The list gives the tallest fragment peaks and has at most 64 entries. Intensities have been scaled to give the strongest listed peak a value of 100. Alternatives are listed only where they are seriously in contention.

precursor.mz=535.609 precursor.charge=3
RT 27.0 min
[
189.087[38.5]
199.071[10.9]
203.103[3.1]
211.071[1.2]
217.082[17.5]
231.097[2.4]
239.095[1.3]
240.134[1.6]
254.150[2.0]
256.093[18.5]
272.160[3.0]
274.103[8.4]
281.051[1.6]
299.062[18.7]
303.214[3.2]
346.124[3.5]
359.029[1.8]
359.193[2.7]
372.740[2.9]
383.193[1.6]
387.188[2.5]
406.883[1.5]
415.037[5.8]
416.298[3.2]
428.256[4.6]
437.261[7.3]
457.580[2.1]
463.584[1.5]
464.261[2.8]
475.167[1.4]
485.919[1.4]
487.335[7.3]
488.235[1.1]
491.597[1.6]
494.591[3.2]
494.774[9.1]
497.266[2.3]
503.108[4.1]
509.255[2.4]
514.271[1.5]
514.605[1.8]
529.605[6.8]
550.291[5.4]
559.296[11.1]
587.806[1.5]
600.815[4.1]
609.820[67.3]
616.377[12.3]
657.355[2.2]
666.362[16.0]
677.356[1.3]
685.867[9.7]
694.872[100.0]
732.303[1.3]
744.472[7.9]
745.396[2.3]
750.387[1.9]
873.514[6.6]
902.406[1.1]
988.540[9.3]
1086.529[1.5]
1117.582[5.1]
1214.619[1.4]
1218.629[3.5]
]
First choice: DTGLTEDEKEALKR (prob. 0.99)
PTMs: none; Cleavages seen: 12 of 13; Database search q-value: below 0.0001; From protein: DnaJ homologue subfamily C member 28 conserved domain-containing protein (CTHT_0001110, G0RYZ4); Residues: 234-247; Taxon: Chaetomium thermophilum; Stretches of unproven order: K13-R14
Marked peaks:
[
189.087[38.5] = a2
199.071[10.9] = b2-H2O
203.103[3.1] = int(TE-CO)
211.071[1.2] = none
217.082[17.5] = b2
231.097[2.4] = int(TE)
239.095[1.3] = none
240.134[1.6] = none
254.150[2.0] = int(TGL-H2O)
256.093[18.5] = b3-H2O
272.160[3.0] = int(TGL)
274.103[8.4] = b3
281.051[1.6] = none
299.062[18.7] = none
303.214[3.2] = y2
346.124[3.5] = int(TED)
359.029[1.8] = none
359.193[2.7] = a4
372.740[2.9] = y6^2+
383.193[1.6] = none
387.188[2.5] = b4
406.883[1.5] = none
415.037[5.8] = none
416.298[3.2] = y3
428.256[4.6] = y7-H2O^2+
437.261[7.3] = y7^2+
457.580[2.1] = none
463.584[1.5] = y12^3+
464.261[2.8] = none
475.167[1.4] = int(TEDE)
485.919[1.4] = none
487.335[7.3] = y4
488.235[1.1] = b5
491.597[1.6] = none
494.591[3.2] = none
494.774[9.1] = y8^2+
497.266[2.3] = y13^3+
503.108[4.1] = none
509.255[2.4] = none
514.271[1.5] = none
514.605[1.8] = none
529.605[6.8] = parent-H2O^3+
550.291[5.4] = y9-H2O^2+
559.296[11.1] = y9^2+
587.806[1.5] = none
600.815[4.1] = y10-H2O^2+
609.820[67.3] = y10^2+
616.377[12.3] = y5
657.355[2.2] = y11-H2O^2+
666.362[16.0] = y11^2+
677.356[1.3] = none
685.867[9.7] = y12-H2O^2+
694.872[100.0] = y12^2+
732.303[1.3] = b7
744.472[7.9] = y6
745.396[2.3] = y13^2+
750.387[1.9] = none
873.514[6.6] = y7
902.406[1.1] = none
988.540[9.3] = y8
1086.529[1.5] = none
1117.582[5.1] = y9
1214.619[1.4] = none
1218.629[3.5] = y10
]

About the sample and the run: The analysed material came from Thermochaetoides thermophila. Sample conditions: material: purified mitochondrial complex I. Digest: trypsin. The peptide ions were fragmented by HCD; the mass spectrometer was Orbitrap Fusion Lumos.